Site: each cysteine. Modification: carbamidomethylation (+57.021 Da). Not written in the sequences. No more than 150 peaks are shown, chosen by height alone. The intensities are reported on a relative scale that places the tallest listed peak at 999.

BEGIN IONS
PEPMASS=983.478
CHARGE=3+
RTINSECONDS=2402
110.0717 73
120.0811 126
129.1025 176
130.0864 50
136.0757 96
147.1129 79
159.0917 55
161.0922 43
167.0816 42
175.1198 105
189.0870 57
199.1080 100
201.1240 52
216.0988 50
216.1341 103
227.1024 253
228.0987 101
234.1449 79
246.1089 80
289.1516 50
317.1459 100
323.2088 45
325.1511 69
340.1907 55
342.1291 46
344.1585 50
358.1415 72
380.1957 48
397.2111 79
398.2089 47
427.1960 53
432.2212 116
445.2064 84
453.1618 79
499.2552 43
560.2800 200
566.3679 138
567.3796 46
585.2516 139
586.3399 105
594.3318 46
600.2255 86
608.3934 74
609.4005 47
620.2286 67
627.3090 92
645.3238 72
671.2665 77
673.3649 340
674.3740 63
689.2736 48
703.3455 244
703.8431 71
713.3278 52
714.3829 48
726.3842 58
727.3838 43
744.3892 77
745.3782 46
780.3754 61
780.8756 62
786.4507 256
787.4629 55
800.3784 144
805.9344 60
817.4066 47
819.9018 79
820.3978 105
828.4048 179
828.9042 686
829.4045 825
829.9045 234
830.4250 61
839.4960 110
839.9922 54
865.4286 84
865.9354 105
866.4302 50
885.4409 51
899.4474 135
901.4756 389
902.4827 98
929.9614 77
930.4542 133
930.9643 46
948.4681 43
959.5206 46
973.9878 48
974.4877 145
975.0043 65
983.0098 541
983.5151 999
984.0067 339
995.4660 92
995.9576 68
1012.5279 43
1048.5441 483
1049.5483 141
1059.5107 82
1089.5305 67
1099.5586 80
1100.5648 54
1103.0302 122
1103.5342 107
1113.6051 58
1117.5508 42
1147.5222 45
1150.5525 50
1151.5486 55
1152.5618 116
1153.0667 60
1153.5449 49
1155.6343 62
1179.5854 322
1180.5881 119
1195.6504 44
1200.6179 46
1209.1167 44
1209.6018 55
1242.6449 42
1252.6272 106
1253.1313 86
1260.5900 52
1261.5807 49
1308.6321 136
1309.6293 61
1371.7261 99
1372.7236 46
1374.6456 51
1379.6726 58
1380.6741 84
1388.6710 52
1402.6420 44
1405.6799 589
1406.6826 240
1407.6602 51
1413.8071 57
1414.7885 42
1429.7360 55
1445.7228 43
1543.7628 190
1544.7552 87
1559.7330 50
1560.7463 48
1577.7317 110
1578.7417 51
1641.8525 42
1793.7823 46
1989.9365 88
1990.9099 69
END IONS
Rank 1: TSGAQSLVSKPVSEGDPEMFDILQQER, probability 0.99
PTMs: none; Theoretical neutral mass: 2947.4233 Da; Share of listed intensity explained: 46%; Species: Saccharomyces cerevisiae; Cleavage: one end was not made by the enzyme; Order not shown by the fragments: T1-S2, P11-V12, S13-E14, G15-D16, Q25-E26
Peak annotations: 175.1198: y1; 432.2212: y3; 560.2800: y4; 673.3649: y5; 786.4507: y6; 901.4756: y7; 1048.5441: y8; 1179.5854: y9; 1308.6321: y10; 1405.6799: y11; 703.3455: y11^2; 1577.7317: y13; 1989.9365: y17; 995.4660: y17^2; 1059.5107: y18^2; 1103.0302: y19^2; 1152.5618: y20^2; 1209.1167: y21^2; 1252.6272: y22^2; 1380.6741: y25^2; 189.0870: b2; 246.1089: b3; 317.1459: b4; 445.2064: b5; 645.3238: b7; 744.3892: b8; 959.5206: b10; 1155.6343: b12; 1371.7261: b14; 1543.7628: b16; 885.4409: b18^2; 1559.7330: y13-H2O; 228.0987: b3-H2O; 427.1960: b5-H2O; 627.3090: b7-H2O; 726.3842: b8-H2O; 161.0922: a2; 289.1516: a4; 199.1080: internal PE-CO; 201.1240: internal SL; 216.0988: internal QS; 216.1341: internal SK; 227.1024: internal PE; 342.1291: internal DPE; 344.1585: internal SGAQ; 358.1415: internal PEM; 499.2552: internal LQQE; 585.2516: internal PVSEGD; 120.0811: imm F; 674.3740: y5 isotope; 703.8431: y11^2 isotope; 727.3838: b8-H2O isotope; 902.4827: y7 isotope; 1049.5483: y8 isotope; 1103.5342: y19^2 isotope; 1153.0667: y20^2 isotope; 1180.5881: y9 isotope; 1253.1313: y22^2 isotope; 1309.6293: y10 isotope; 1372.7236: b14 isotope; 1406.6826: y11 isotope; 1544.7552: b16 isotope; 1560.7463: y13-H2O isotope; 1578.7417: y13 isotope

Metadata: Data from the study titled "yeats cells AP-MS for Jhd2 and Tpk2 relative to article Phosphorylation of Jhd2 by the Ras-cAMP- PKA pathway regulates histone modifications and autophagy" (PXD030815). Sample source (organism): Saccharomyces cerevisiae. Recorded for this sample: material: affinity-purified protein complexes from cell lysate; medium: YPD rich medium; time: grown to OD600 1.0; extract: anti-FLAG or IgG bead affinity purification, on-bead trypsin digest. Cleaved with trypsin. These are HCD spectra acquired on Q Exactive HF.